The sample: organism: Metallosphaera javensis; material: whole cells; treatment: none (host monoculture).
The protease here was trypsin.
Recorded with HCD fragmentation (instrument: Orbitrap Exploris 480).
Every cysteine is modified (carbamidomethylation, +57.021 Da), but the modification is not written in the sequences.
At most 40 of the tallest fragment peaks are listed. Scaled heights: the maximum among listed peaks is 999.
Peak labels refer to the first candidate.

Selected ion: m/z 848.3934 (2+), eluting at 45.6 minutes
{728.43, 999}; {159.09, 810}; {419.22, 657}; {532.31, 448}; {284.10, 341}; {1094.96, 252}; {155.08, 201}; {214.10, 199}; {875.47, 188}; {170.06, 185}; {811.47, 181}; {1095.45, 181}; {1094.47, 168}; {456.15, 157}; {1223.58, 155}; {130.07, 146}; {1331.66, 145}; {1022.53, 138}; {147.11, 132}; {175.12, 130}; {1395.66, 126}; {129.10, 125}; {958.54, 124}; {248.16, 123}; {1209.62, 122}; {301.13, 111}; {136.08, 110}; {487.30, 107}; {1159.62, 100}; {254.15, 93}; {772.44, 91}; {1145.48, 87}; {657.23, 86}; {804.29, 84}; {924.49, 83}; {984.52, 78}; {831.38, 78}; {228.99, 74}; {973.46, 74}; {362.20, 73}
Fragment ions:
147.11: y1
248.16: y2
362.20: y3
419.22: y4
532.31: y5
728.43: y7
875.47: y8
1022.53: y9
1395.66: y13
301.13: b2
129.10: y1-H2O
811.47: y8-CH4SO
958.54: y9-CH4SO
1159.62: y11-CH4SO
1331.66: y13-CH4SO
284.10: b2-NH3
456.15: b4-NH3
657.23: b6-NH3
804.29: b7-NH3
159.09: immonium W
Best candidate: WNGDSNFM[+15.9949]PVIGNTK, probability 99%
Monoisotopic mass: 1694.7723 Da; Precursor mass error: -0.0 ppm; Intensity explained: 66%; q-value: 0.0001; Residues the ladder does not order: W1-N2, G3-N6, P9-V10